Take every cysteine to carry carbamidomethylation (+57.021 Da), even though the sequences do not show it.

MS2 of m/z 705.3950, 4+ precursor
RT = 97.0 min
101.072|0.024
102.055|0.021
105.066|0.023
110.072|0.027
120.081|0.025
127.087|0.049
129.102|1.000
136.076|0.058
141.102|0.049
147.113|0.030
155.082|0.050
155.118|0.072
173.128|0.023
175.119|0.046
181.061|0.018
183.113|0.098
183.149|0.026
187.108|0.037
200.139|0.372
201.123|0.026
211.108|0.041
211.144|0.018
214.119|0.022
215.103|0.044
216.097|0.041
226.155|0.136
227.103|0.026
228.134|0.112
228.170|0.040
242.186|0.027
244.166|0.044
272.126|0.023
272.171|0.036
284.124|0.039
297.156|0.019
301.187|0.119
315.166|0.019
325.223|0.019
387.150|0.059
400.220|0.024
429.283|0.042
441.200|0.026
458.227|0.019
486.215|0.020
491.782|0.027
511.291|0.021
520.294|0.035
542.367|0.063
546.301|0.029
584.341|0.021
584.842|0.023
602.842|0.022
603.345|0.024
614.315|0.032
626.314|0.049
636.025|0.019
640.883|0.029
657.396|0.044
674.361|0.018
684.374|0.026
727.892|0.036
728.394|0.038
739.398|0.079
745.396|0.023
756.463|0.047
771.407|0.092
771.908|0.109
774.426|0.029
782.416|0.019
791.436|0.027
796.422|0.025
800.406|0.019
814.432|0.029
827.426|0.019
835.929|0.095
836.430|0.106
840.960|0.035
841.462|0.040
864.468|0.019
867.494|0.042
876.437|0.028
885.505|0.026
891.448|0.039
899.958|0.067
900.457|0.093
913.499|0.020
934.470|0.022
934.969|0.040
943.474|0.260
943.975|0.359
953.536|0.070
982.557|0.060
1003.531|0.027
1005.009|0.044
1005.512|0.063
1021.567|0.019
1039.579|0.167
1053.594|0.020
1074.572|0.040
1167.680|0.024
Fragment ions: {"Imm-E": 102.055, "y1-18": 129.102, "y1": 147.113, "b2-17": 211.144, "y2-18": 226.155, "b2": 228.170, "y2": 244.166, "internal-GDV": 272.126, "internal-GPE": 284.124, "y3": 301.187, "internal-PKV": 325.223, "internal-GDVD": 387.150, "b4": 400.220, "y4": 429.283, "internal-PEVD": 441.200, "y9^2": 491.782, "y10-18^2": 511.291, "y10^2": 520.294, "y5": 542.367, "y11^2": 584.341, "y11^2 iso1": 584.842, "b6": 614.315, "internal-PKVEGD": 626.314, "y18^3": 636.025, "y12^2": 640.883, "y6": 657.396, "y7": 756.463, "y15^2": 791.436, "y16^2": 840.960, "y16^2 iso1": 841.462, "y25^3": 864.468, "y8-18": 867.494, "y8": 885.505, "b9": 913.499, "y18^2": 953.536, "y9": 982.557, "y10-18": 1021.567, "y10": 1039.579, "y20^2": 1053.594, "y11": 1167.680}
Proposed sequence: VKGDVDVSLPKVEGDLKGPEVDIKGPK
ID confidence: very high, 99%
Mods: none
Share of listed intensity explained: 44%
Cleavages seen: 19 of 26
Species: Homo sapiens
Neutral mass: 2817.551 Da
Residues the ladder does not order: V1-K2, G3-D4, V5-D6, S8-L9, P10-K11, E13-D15

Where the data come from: Species: Homo sapiens. Sample conditions: material: peripheral blood mononuclear cells; treatment: untreated control; extract: nuclear proteins; method: Q Exactive LC-MS/MS. Proteolytic enzyme: trypsin. Fragmented by HCD.